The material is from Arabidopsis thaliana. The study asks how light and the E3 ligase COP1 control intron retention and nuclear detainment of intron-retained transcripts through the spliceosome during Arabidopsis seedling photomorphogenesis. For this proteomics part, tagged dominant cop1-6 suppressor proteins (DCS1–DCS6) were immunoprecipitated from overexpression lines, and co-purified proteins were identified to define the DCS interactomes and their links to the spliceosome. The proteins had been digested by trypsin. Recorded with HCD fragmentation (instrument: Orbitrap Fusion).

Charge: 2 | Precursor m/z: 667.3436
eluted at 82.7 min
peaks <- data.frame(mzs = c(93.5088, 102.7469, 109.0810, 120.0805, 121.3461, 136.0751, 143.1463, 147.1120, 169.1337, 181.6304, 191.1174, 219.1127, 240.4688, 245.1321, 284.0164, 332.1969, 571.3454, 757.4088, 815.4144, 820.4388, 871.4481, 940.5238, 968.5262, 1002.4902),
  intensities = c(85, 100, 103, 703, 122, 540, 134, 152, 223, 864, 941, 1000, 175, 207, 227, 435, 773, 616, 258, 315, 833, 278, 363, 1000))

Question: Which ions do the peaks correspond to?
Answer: y1 +K = 147.1120 | y5 = 571.3454 | y7 +GE = 757.4088 | y8 +N = 871.4481 | y9 +M = 1002.4902 | b2 +AF = 219.1127 | b3 +L = 332.1969 | a2 = 191.1174 | internal LM = 245.1321 | imm. F = 120.0805

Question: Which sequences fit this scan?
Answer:
1) AFLMNGEPDIVK, probability 0.99

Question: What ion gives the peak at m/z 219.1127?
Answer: The identity of the m/z 219.1127 peak is b2: the first 2 residues (AF), charge 1+.

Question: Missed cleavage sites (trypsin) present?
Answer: No, none.

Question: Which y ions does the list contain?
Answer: y1, y5, y7, y8 and y9.

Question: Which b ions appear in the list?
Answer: b2 and b3.